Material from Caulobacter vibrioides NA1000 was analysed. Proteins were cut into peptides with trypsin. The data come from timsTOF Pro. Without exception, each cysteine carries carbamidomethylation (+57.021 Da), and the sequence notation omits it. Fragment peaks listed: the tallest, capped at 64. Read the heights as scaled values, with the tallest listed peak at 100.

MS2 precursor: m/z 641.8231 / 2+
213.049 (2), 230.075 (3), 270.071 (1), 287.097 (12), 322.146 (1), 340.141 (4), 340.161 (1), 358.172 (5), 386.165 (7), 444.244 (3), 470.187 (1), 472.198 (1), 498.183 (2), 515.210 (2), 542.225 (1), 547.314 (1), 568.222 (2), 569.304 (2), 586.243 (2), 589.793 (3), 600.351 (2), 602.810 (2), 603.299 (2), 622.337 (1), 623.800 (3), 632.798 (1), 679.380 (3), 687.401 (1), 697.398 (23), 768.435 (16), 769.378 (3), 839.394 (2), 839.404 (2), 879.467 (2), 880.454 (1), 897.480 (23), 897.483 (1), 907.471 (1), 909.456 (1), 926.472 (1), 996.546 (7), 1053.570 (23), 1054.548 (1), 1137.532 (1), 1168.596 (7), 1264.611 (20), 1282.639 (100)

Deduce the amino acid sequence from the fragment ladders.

Charge 2+ and m/z 641.8231 put the neutral mass of the precursor at 1281.632 Da.

y-ion ladder, read starting at the C-terminus, from H2O plus a proton (19.018):
y ion 444.244: +425.226 = a gap of unknown composition
y ion 600.351: +156.107 = R
y ion 697.398: +97.047 = P
y ion 768.435: +71.037 = A
y ion 897.480: +129.045 = E
y ion 996.546: +99.066 = V
y ion 1053.570: +57.024 = G
y ion 1168.596: +115.026 = D
From the last y ion up to MH+: 114.04 = N

For the b series, read from the N-terminus and start from a proton (1.007):
b2 230.075: +229.068 = a mass that would fit D + N
b3 287.097: +57.022 = G
b4 386.165: +99.068 = V
b5 515.210: +129.045 = E
b6 586.243: +71.033 = A
b8 839.404: +253.161 = a mass that would fit P + R
Last b -> MH+ - H2O (whole peptide): 425.22 = a gap of unknown composition

Sequence with mass gaps: NDGVEAPR[425.226].

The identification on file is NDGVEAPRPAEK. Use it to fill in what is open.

425.226 = PAEK (calculated 425.227)
The peptide's calculated mass is 1281.631 Da.

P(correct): 99%
Ions assigned: 213.049: b2-NH3+ | 230.075: b2+ | 270.071: b3-NH3+ | 287.097: b3+ | 358.172: a4+ | 386.165: b4+ | 444.244: y4+ | 498.183: b5-NH3+ | 515.210: b5+ | 586.243: b6+ | 600.351: y5+ | 679.380: y6-H2O+ | 697.398: y6+ | 768.435: y7+ | 839.404: b8+ | 879.467: y8-H2O+ | 880.454: y8-NH3+ | 897.480: y8+ | 996.546: y9+ | 1053.570: y10+ | 1168.596: y11+ | 1282.639: p+